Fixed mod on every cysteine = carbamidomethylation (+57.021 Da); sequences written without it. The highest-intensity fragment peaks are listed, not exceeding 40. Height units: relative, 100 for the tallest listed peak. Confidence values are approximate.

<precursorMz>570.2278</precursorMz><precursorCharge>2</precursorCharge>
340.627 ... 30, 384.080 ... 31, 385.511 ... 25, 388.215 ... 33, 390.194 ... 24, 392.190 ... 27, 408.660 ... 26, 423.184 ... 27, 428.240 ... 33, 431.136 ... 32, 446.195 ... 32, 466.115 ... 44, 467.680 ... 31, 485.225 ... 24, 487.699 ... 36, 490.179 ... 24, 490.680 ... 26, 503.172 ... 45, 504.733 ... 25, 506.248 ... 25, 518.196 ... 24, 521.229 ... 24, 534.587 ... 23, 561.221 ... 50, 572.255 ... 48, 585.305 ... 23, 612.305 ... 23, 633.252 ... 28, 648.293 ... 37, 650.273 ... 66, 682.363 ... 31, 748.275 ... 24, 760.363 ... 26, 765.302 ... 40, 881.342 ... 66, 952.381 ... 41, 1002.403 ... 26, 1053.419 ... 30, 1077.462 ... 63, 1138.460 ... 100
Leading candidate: STADDEMDQK - probable
Modifications: none; Chemical formula: C43H70N12O22S; Monoisotopic mass: 1138.4448 Da; Backbone bonds with an ion: 4 of 9; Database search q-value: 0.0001; Protein match: Vesicle-associated membrane protein-associated protein SCS22 (SCS22, Q6Q595); Residues: 71-80; Observed mass: 1138.441 Da
Matched peaks: 390.194 (y(3)), 521.229 (y(4)), 650.273 (y(5)), 765.302 (y(6)), 490.179 (b(5)), 633.252 (y(5)-17), 748.275 (y(6)-17), 467.680 (y(8)-17(2+)), 518.196 (y(9)-17(2+)), 561.221 (precursor-18(2+)), 431.136 (int(ADDE))

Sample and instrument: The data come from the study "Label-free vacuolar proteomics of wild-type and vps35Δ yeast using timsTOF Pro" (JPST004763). Origin (species): Saccharomyces cerevisiae. Isolated vacuoles digested with the iST kit; label-free DDA-PASEF on a timsTOF Pro; searched against UniProt yeast with PEAKS Studio X at 1% FDR. The sample: strain: BY4741; material: isolated vacuoles; genotype: vps35 deletion; time: stationary phase. Cleaved with trypsin. What were the spectra measured on? timsTOF Pro.